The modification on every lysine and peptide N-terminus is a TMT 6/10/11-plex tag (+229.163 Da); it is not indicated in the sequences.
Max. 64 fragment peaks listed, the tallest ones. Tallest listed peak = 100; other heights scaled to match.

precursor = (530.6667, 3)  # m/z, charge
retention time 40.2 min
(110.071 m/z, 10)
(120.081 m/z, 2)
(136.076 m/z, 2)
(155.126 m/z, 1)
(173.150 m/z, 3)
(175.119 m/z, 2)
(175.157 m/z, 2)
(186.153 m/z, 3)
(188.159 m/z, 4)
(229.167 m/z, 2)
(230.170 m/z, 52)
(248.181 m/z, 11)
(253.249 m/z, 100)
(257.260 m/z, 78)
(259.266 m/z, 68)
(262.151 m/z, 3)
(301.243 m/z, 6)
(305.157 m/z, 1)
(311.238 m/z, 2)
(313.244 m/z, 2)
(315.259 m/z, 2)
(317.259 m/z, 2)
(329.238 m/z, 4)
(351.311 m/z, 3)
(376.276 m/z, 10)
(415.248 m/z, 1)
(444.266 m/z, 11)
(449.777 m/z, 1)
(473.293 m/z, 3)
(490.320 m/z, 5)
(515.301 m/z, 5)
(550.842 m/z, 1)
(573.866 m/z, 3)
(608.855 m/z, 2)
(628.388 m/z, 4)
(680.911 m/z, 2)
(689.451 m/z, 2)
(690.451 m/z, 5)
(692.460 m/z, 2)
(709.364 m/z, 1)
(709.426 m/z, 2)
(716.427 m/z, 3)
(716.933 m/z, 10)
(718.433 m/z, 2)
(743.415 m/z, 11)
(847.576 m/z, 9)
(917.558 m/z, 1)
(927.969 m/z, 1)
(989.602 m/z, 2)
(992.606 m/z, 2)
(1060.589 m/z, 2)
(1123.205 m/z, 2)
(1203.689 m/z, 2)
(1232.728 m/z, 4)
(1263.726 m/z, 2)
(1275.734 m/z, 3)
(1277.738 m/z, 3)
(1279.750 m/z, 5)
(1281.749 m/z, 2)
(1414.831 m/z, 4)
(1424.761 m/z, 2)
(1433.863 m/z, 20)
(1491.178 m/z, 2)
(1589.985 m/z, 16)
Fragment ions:
376.276  y1
490.320  y2
847.576  y3
573.866  y6++
329.238  b1
444.266  b2
515.301  b3
628.388  b4
743.415  b5
550.842  b6++
473.293  y2-NH3
301.243  a1
1589.985  prec
230.170  whole tag
Putative peptide: VDALDKNK
Match probability: 0.90
Modified residues: only the fixed ones
Calculated mass: 1588.9757 Da
Error: +1.6 ppm
Share of listed intensity explained: 26%
Backbone bonds with an ion: 7 of 7
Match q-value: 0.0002
From protein: STI1/HOP DP domain-containing protein (KIW84_056463, A0A9D4X3A9)
Protein positions: 282-289
Taxon: Pisum sativum
Precursor neutral mass: 1588.978 Da
Residues the ladder does not order: none

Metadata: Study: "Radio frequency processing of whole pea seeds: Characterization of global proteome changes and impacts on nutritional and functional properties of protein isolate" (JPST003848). organism=Lathyrus oleraceus subsp. oleraceus. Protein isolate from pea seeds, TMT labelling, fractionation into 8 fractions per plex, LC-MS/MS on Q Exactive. Sample details: material: seed protein isolate. Protease: trypsin. The mass spectrometer used for acquisition was Q Exactive.